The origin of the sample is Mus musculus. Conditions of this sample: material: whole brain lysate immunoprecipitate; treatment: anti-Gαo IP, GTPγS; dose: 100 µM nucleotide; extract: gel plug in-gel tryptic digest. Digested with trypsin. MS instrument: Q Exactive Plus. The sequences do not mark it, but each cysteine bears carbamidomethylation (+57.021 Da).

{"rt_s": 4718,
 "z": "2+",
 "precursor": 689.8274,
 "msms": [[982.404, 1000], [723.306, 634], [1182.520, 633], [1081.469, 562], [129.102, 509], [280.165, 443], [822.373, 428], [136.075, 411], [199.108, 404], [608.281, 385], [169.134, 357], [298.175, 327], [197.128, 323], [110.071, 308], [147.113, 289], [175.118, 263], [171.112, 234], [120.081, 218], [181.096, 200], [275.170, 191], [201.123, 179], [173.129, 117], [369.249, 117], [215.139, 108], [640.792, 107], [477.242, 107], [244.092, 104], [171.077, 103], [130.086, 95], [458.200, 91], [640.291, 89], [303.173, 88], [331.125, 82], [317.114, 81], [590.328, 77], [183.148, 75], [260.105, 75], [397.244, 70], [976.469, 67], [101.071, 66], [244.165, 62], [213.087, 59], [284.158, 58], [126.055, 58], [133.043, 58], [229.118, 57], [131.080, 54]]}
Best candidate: VPTVCVDMSTNR (0.99)
PTMs: only the fixed ones
Elemental formula: C55H95N17O20S2
Monoisotopic mass: 1377.6381 Da
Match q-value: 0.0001
From protein: Serine/threonine-protein kinase A-Raf (Araf, P04627)
Protein positions: 140-151
Taxon: Mus musculus
Matched peaks: 133.043 immonium C(cam) | 169.134 a2 | 171.112 internal PT-CO | 173.129 internal TV-CO | 175.118 y1 | 181.096 internal PT-H2O | 197.128 b2 | 199.108 internal PT | 201.123 internal TV | 260.105 internal VC | 280.165 b3-H2O | 298.175 b3 | 369.249 a4 | 397.244 b4 | 477.242 y4 | 608.281 y5 | 640.291 y11++ | 640.792 y11++ iso1 | 723.306 y6 | 822.373 y7 | 982.404 y8 | 1081.469 y9 | 1182.520 y10